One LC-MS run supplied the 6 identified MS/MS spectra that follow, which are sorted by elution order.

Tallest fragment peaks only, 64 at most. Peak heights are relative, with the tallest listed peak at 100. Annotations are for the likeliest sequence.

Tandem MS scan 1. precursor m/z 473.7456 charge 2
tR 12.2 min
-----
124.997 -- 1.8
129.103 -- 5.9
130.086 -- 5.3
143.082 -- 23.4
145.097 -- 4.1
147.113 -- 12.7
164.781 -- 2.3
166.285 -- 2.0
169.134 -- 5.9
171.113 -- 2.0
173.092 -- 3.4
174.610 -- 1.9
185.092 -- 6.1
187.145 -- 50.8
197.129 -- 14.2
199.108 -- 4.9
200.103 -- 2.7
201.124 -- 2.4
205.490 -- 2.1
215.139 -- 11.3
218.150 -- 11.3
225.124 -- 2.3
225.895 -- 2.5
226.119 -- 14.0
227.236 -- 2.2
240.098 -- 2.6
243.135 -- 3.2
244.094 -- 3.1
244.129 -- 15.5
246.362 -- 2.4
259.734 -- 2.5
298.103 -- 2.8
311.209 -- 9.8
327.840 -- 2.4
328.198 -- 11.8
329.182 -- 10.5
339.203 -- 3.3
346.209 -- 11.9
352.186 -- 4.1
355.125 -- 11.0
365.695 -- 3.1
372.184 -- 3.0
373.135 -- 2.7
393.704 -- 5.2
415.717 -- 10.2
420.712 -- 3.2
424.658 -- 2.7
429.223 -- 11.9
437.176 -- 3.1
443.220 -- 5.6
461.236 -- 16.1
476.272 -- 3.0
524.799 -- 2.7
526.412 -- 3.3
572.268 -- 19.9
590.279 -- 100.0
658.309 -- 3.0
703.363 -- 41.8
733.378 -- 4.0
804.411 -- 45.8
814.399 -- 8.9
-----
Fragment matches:
147.113	y(1) +K
218.150	y(2) +A
346.209	y(3) +Q
461.236	y(4) +D
590.279	y(5) +E
703.363	y(6) +L
352.186	y(6)++
804.411	y(7) +T
143.082	b(2) +AA
244.129	b(3) +T
129.103	y(1)-H2O
130.086	y(1)-NH3
201.124	y(2)-NH3
328.198	y(3)-H2O
329.182	y(3)-NH3
572.268	y(5)-H2O
393.704	y(7)-H2O++
429.223	y(8)-H2O++
226.119	b(3)-H2O
339.203	b(4)-H2O
145.097	int AT-CO
173.092	int AT
187.145	int TL-CO
197.129	int TL-H2O
200.103	int QA
215.139	int TL
225.124	int LE-H2O
243.135	int LE
244.094	int DQ
355.125	int EDQ-H2O
373.135	int EDQ
Best hit: AATLEDQAK (confident)
Chemical formula: C39H67N11O16; Cleavages seen: 7 of 8; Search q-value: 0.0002; From protein: Cytochrome-c peroxidase (THSYN_17515, A0A2K8UAI7); Position in protein: 113-121

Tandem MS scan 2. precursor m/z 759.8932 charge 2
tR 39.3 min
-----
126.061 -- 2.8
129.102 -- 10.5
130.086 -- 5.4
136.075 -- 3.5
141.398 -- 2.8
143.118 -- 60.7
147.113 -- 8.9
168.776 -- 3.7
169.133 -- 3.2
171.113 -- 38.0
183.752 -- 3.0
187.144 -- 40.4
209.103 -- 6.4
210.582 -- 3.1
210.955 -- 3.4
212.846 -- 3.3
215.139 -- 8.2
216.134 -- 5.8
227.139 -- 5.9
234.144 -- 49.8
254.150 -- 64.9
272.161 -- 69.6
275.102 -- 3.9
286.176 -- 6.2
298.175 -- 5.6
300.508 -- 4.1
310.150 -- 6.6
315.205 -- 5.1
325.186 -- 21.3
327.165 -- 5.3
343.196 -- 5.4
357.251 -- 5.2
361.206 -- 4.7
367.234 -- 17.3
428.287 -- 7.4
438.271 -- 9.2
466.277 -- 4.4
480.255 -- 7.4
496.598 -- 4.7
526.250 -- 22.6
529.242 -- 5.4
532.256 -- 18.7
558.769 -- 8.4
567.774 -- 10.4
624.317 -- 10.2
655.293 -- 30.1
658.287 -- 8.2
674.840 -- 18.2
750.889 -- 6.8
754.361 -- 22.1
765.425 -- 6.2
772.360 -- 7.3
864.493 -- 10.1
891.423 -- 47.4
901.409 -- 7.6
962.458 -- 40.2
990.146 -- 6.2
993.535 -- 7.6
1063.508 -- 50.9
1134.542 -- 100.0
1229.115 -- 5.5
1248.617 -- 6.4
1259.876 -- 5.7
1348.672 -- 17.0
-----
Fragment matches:
147.113	y(1) +K
234.144	y(2) +S
526.250	y(4) +YE
655.293	y(5) +E
754.361	y(6) +V
891.423	y(7) +H
962.458	y(8) +A
1063.508	y(9) +T
532.256	y(9)++
1134.542	y(10) +A
567.774	y(10)++
624.317	y(11)++ +I
1348.672	y(12) +T
674.840	y(12)++
171.113	b(2) +GI
272.161	b(3) +T
765.425	b(8)
864.493	b(9) +V
993.535	b(10) +E
129.102	y(1)-H2O
130.086	y(1)-NH3
216.134	y(2)-H2O
558.769	y(10)-H2O++
254.150	b(3)-H2O
367.234	b(4)-H2O
438.271	b(5)-H2O
143.118	a(2)
750.889	p-H2O++
187.144	int IT-CO
209.103	int AH
215.139	int IT
286.176	int TIA
310.150	int TAH
529.242	int HVEY
136.075	immonium Y
Best hit: GITIATAHVEYESK (confident)
Chemical formula: C67H107N17O23; Cleavages seen: 11 of 13; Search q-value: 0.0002; From protein: Elongation factor Tu (tuf, A0A2K8UDK2); Position in protein: 60-73

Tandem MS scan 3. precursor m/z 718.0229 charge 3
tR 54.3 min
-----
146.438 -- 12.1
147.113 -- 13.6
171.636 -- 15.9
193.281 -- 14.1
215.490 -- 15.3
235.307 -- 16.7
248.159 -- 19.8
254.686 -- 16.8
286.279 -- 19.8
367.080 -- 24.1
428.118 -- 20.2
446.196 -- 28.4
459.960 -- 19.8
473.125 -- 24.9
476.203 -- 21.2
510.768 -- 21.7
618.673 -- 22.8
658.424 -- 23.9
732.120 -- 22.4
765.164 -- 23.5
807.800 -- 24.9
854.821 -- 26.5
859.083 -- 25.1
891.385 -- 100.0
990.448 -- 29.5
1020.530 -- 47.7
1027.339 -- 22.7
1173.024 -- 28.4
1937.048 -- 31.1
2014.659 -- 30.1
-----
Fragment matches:
147.113	y(1) +K
248.159	y(2) +T
1020.530	y(9)
510.768	y(9)++
891.385	b(7)
446.196	b(7)++
990.448	b(8) +V
Best hit: RPYTEEDVAAPLNVYGETK (fairly confident)
Chemical formula: C95H146N24O33; Cleavages seen: 5 of 18; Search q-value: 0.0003; From protein: dTDP-4-dehydrorhamnose reductase (THSYN_05895, A0A2K8U4P8); Position in protein: 131-149

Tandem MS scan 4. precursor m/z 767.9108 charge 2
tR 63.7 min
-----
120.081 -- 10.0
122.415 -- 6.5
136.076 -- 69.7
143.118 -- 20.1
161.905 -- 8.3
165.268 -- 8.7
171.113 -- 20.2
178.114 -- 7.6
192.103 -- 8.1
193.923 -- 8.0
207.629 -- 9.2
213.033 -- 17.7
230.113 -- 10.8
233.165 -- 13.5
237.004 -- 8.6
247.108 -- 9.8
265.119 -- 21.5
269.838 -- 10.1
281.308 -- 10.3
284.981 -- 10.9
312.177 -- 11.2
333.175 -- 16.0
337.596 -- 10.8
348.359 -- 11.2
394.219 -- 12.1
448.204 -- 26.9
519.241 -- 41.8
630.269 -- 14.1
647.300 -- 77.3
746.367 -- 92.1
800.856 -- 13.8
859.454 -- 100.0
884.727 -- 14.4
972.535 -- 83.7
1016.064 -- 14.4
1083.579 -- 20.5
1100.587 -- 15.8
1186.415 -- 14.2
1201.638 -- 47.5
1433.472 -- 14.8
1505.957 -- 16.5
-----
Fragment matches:
333.175	y(3) +ADK
448.204	y(4) +D
519.241	y(5) +A
647.300	y(6) +Q
746.367	y(7) +V
859.454	y(8) +L
972.535	y(9) +L
1100.587	y(10) +Q
1201.638	y(11) +T
171.113	b(2) +AV
630.269	y(6)-NH3
1083.579	y(10)-NH3
143.118	a(2)
230.113	int TQ
247.108	int YT-H2O
265.119	int YT
136.076	immonium Y
Best hit: AVYTQLLVQADADK (confident)
Chemical formula: C68H111N17O23; Cleavages seen: 10 of 13; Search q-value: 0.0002; From protein: EF-hand domain-containing protein (THSYN_00735, A0A2K8U218); Position in protein: 33-46

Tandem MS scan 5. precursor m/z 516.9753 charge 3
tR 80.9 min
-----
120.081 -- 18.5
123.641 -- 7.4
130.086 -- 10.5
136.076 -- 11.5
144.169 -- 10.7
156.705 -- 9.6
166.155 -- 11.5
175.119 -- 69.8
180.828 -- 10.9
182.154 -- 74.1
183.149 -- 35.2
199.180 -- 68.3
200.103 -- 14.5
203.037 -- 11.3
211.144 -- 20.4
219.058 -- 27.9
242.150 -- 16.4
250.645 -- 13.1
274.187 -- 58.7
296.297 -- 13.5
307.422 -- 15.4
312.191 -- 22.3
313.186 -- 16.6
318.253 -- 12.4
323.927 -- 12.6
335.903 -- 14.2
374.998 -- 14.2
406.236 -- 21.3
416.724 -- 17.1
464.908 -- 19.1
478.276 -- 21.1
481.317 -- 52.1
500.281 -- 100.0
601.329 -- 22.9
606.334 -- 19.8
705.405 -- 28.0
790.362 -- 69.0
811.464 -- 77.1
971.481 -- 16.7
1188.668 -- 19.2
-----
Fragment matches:
175.119	y(1) +R
274.187	y(2) +V
500.281	y(4) +PE
250.645	y(4)++
601.329	y(5) +T
811.464	y(7) +PL
406.236	y(7)++
200.103	b(2) +AQ
313.186	b(3) +L
242.150	int GLA
312.191	int PLT
Best hit: AQLGLALAPLTPEVR (confident)
Chemical formula: C70H121N19O20; Cleavages seen: 7 of 14; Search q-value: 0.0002; From protein: Probable periplasmic serine endoprotease DegP-like (THSYN_08135, A0A2K8U794); Position in protein: 426-440

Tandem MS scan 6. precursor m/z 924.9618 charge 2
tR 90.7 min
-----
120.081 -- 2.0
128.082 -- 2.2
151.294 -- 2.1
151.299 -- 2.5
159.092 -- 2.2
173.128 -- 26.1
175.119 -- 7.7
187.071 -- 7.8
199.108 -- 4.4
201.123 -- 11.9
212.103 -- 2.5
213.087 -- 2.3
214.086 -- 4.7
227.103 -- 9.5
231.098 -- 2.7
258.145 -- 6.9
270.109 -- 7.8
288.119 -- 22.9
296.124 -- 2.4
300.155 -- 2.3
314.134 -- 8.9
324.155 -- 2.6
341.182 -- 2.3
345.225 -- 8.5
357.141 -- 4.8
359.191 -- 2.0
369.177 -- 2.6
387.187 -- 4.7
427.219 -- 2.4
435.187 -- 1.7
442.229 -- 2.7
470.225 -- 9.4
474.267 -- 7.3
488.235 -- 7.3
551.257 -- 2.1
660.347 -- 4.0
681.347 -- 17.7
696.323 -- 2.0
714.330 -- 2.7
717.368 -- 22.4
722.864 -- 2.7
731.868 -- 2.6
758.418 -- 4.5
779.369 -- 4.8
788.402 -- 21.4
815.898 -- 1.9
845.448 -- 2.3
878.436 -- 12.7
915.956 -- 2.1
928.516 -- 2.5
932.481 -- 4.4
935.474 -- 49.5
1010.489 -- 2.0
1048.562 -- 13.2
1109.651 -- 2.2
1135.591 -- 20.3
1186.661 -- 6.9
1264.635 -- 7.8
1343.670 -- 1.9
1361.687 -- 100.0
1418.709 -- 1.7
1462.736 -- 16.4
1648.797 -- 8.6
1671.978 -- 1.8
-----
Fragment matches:
175.119	y(1) +R
345.225	y(3) +AV
474.267	y(4) +E
660.347	y(5) +W
717.368	y(6) +G
788.402	y(7) +A
935.474	y(8) +F
1048.562	y(9) +I
1135.591	y(10) +S
1264.635	y(11) +E
1361.687	y(12) +P
681.347	y(12)++
1462.736	y(13) +T
731.868	y(13)++
1648.797	y(15) +GE
201.123	b(2) +SI
258.145	b(3) +G
387.187	b(4) +E
488.235	b(5) +T
714.330	b(7) +PE
1343.670	y(12)-H2O
722.864	y(13)-H2O++
815.898	y(15)-H2O++
369.177	b(4)-H2O
470.225	b(5)-H2O
696.323	b(7)-H2O
173.128	a(2)
359.191	a(4)
915.956	p-H2O++
187.071	int GE
199.108	int TP
213.087	int ET-H2O
227.103	int PE
231.098	int ET
270.109	int GET-H2O
288.119	int GET
296.124	int PES-H2O
300.155	int IGE
314.134	int PES
427.219	int PESI
120.081	immonium F
159.092	immonium W
Best hit: SIGETPESIFAGWEAVR (confident)
Chemical formula: C83H125N21O27; Cleavages seen: 14 of 16; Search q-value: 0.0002; From protein: FMN-binding glutamate synthase family protein (THSYN_04270, A0A2K8U3U2); Position in protein: 451-467

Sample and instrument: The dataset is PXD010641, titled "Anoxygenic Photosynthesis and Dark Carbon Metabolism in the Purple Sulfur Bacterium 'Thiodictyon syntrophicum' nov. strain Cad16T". Sample species: Candidatus Thiodictyon syntrophicum str. Cad16. Experimental condition: strain: Cad16T; genome: GCA_002813775.1; material: cells from in situ dialysis bag culture; medium: autotrophic Pfennig's medium II; setting: Lake Cadagno chemocline, in situ. The peptides come from proteins digested with trypsin. Spectra were acquired by HCD fragmentation; the instrument was Q Exactive.